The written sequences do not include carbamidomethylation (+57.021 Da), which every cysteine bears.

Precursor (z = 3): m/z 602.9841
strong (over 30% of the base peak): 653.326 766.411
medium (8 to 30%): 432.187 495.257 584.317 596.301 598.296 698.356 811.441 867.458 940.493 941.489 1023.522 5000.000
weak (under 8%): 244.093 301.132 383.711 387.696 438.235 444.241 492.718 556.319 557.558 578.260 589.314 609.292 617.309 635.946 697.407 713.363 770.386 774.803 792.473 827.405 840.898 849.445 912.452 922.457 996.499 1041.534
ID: IGHYILNETLGTGSFGK, very strong
Calculated monoisotopic mass: 1805.9312 Da; Error: -0.4 ppm; Bond coverage: 9 of 16; Neutral mass: 1805.930 Da; Order not shown by the fragments: I1-I5, S14-K17
Peak labels: y4 (438.235); y5 (495.257); y6 (596.301); y7 (653.326); y8 (766.411); y8²⁺ (383.711); y9 (867.458); y10 (996.499); b5 (584.317); b6 (697.407); b7 (811.441); b8 (940.493); b9 (1041.534); y9-H2O (849.445); b9-H2O (1023.522); internal NE (244.093); internal HY (301.132)

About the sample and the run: Source organism: Adineta vaga. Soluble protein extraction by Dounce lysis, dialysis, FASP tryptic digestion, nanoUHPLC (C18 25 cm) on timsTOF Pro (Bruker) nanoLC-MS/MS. Proteolytic enzyme: trypsin. Measured on timsTOF Pro.